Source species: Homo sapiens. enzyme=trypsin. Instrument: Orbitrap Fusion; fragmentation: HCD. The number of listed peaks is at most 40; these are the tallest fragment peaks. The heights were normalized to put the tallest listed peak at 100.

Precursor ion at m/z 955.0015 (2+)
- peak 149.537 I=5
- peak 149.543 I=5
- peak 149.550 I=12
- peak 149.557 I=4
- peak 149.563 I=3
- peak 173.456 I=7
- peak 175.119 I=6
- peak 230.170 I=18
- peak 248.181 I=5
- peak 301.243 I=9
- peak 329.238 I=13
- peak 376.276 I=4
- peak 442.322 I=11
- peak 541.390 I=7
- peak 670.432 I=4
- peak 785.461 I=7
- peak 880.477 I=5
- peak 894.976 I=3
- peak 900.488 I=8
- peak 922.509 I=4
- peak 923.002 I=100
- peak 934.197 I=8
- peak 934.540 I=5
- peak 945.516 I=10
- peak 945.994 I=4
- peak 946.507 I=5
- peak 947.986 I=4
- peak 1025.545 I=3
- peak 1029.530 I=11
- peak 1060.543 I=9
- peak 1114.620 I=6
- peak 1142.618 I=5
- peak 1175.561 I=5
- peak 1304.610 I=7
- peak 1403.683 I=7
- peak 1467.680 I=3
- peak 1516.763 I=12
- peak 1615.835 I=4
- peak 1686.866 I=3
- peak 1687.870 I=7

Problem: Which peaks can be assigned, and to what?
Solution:
* 175.119 = y1
* 880.477 = y7
* 1467.680 = y12
* 329.238 = b1
* 442.322 = b2
* 541.390 = b3
* 670.432 = b4
* 785.461 = b5
* 900.488 = b6
* 1029.530 = b7
* 1142.618 = b8
* 945.516 = y8-CH4SO
* 1060.543 = y9-CH4SO
* 1175.561 = y10-CH4SO
* 1304.610 = y11-CH4SO
* 1403.683 = y12-CH4SO
* 1516.763 = y13-CH4SO
* 301.243 = a1
* 1114.620 = a8
* 923.002 = precursor-CH4SO^2
* 945.994 = precursor-H2O^2
* 230.170 = cleaved tag

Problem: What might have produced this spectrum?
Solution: (+229.16)-VLVEDDEIM(+15.99)QGFIR [secure]

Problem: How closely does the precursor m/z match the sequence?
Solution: Theoretical m/z = 955.0006, thus error = +1.0 ppm.

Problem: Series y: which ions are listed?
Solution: y1, y7 and y12.